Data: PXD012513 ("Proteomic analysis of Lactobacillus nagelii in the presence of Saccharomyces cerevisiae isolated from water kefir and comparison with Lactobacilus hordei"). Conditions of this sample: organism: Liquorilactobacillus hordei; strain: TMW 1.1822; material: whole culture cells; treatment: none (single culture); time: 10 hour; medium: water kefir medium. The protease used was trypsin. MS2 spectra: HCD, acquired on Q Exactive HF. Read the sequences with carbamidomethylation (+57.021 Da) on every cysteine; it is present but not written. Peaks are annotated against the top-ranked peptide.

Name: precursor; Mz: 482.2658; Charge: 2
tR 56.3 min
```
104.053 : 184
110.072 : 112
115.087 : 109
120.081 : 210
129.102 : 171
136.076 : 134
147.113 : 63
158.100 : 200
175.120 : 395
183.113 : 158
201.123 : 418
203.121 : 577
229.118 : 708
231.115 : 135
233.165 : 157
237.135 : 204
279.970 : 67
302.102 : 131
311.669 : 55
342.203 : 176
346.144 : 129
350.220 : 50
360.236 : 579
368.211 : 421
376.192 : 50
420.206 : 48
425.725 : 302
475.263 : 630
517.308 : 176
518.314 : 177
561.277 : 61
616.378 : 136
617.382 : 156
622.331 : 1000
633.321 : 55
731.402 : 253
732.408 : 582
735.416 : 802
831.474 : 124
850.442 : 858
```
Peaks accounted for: y1 +R = 175.120 | y3 +GK = 360.236 | y4 +D = 475.263 | y5 +F = 622.331 | y5(2+) = 311.669 | y6 +L = 735.416 | y6(2+) = 368.211 | y7 +D = 850.442 | y7(2+) = 425.725 | b2 +ID = 229.118 | b3 +L = 342.203 | a2 = 201.123 | F immonium = 120.081
ID: IDLFDGKR
Confidence: 0.99
Runners-up: none
Modified residues: none; Formula: C43H70N12O13; Theoretical neutral mass: 962.5185 Da; Precursor error: -1.5 ppm; Neutral mass: 962.517 Da